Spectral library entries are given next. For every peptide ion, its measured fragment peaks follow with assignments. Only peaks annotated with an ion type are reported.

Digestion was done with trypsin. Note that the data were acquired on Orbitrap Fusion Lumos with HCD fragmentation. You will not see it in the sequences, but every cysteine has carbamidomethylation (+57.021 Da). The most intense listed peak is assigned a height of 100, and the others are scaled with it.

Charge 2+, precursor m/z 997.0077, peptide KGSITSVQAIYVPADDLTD
[1247.697] 95 [b(12)] | [1229.688] 11 [b(12)-H2O] | [1219.704] 5 [a(12)] | [1148.628] 35 [b(11)] | [985.566] 40 [b(10)] |
[967.548] 6 [b(10)-H2O] | [872.481] 22 [b(9)] | [854.469] 5 [b(9)-H2O] | [845.388] 19 [y(8)] | [801.445] 9 [b(8)] |
[746.319] 100 [y(7)] | [728.309] 12 [y(7)-H2O] | [673.387] 11 [b(7)] | [613.283] 15 [PADDLT internal] | [574.820] 6 [b(11)++] |
[574.317] 4 [b(6)] | [565.815] 4 [b(11)-H2O++] | [560.220] 4 [y(5)-H2O] | [512.234] 29 [PADDL internal] | [493.284] 4 [b(10)++] |
[487.287] 6 [b(5)] | [445.192] 5 [y(4)-H2O] | [399.150] 66 [PADD internal] | [302.098] 3 [ADD internal] | [284.123] 22 [PAD internal] |
[235.092] 13 [y(2)] | [215.138] 4 [IT internal] | [169.097] 4 [b(2)-NH3] | [168.111] 3 [b(2)-H2O]
Chance of being right: 99%